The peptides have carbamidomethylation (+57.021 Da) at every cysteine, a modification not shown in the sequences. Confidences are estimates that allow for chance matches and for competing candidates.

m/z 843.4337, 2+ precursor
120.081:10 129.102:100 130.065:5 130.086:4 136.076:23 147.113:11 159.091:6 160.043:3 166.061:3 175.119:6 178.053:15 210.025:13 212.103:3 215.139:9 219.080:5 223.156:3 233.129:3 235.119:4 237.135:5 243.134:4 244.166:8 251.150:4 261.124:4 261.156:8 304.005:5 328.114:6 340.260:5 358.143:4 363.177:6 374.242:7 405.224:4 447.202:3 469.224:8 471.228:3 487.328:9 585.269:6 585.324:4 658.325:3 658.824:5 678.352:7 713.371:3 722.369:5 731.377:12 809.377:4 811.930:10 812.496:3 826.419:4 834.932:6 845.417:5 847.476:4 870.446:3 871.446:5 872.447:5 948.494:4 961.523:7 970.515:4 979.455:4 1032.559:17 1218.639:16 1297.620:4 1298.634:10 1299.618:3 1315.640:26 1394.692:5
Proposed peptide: Q[+0.9840]LKPMEINPEMLNK
Match confidence: 98%
Alternative assignments: none close
Theoretical neutral mass: 1684.8528 Da | Precursor mass error: +0.0 ppm | Intensity explained: 42% | Bonds covered: 7 of 13 | Source protein: Ubiquitin carboxyl-terminal hydrolase isozyme L1 (UCHL1, P09936) | Residues: 2-15 | Observed mass: 1684.853 Da
Labelled peaks:
120.081 10 n/a
129.102 100 y1-H2O
130.065 5 n/a
130.086 4 y1-NH3
136.076 23 n/a
147.113 11 y1
159.091 6 n/a
160.043 3 n/a
166.061 3 n/a
175.119 6 n/a
178.053 15 n/a
210.025 13 n/a
212.103 3 n/a
215.139 9 a2
219.080 5 n/a
223.156 3 n/a
233.129 3 n/a
235.119 4 n/a
237.135 5 n/a
243.134 4 b2
244.166 8 n/a
251.150 4 n/a
261.124 4 n/a
261.156 8 y2
304.005 5 n/a
328.114 6 n/a
340.260 5 n/a
358.143 4 int. PME
363.177 6 n/a
374.242 7 y3
405.224 4 n/a
447.202 3 n/a
469.224 8 n/a
471.228 3 int. PMEI
487.328 9 n/a
585.269 6 int. PMEIN
585.324 4 n/a
658.325 3 y11^2
658.824 5 y11^2 13C
678.352 7 n/a
713.371 3 n/a
722.369 5 y12^2
731.377 12 y6
809.377 4 n/a
811.930 10 n/a
812.496 3 n/a
826.419 4 n/a
834.932 6 n/a
845.417 5 y7
847.476 4 n/a
870.446 3 n/a
871.446 5 n/a
872.447 5 n/a
948.494 4 n/a
961.523 7 n/a
970.515 4 n/a
979.455 4 n/a
1032.559 17 n/a
1218.639 16 n/a
1297.620 4 y11-H2O
1298.634 10 n/a
1299.618 3 n/a
1315.640 26 y11
1394.692 5 n/a

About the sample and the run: Organism: Homo sapiens. Sample conditions: material: oocyte (single cell); time: germinal vesicle stage; treatment: none (immature). The proteins underwent trypsin digestion. The fragmentation method was HCD, and the measurements were made on Q Exactive HF.